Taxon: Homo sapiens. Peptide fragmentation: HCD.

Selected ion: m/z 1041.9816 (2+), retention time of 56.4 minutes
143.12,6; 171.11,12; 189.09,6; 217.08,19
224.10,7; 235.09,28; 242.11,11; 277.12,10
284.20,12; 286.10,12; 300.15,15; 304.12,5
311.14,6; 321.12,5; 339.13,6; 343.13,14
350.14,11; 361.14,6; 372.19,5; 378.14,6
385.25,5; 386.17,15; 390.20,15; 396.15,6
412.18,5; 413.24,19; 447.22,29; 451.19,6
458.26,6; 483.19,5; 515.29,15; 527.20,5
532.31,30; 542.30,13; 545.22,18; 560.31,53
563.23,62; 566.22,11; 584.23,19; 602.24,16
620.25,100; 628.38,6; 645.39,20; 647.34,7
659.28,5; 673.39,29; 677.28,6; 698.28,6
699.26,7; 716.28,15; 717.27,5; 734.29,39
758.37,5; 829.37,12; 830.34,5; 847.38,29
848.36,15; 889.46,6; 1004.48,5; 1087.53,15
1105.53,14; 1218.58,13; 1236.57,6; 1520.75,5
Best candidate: LGIEFISEDTMLNGPSGSTD (0.99)
Elemental formula: C88H139N21O35S | Calculated monoisotopic mass: 2081.9463 Da | Mass error: +1.1 ppm | Bond coverage: 13 of 19
Annotation: 620.25 = y7 | 563.23 = y6 | 560.31 = b5 | 734.29 = y8 | 532.31 = a5 | 673.39 = b6 | 447.22 = int. GIEF | 847.38 = y9 | 235.09 = y2 | 645.39 = a6 | 413.24 = b4 | 217.08 = y2-H2O | 545.22 = y6-H2O | 602.24 = y7-H2O | 1087.53 = b10-H2O | 300.15 = int. GIE | 390.20 = int. IEF | 716.28 = y8-H2O | 1105.53 = b10 | 542.30 = b5-H2O | 1218.58 = b11-H2O | 829.37 = y9-H2O | 171.11 = b2 | 284.20 = b3 | 242.11 = int. GPS | 277.12 = int. EF | 224.10 = int. GPS-H2O | 189.09 = int. ST | 143.12 = a2 | 889.46 = b8 | 361.14 = y4-H2O | 1236.57 = b11 | 717.27 = y8-NH3 | 372.19 = int. IEF-H2O | 304.12 = y3-H2O | 1004.48 = b9 | 385.25 = a4 | 830.34 = y9-NH3 | 1520.75 = b14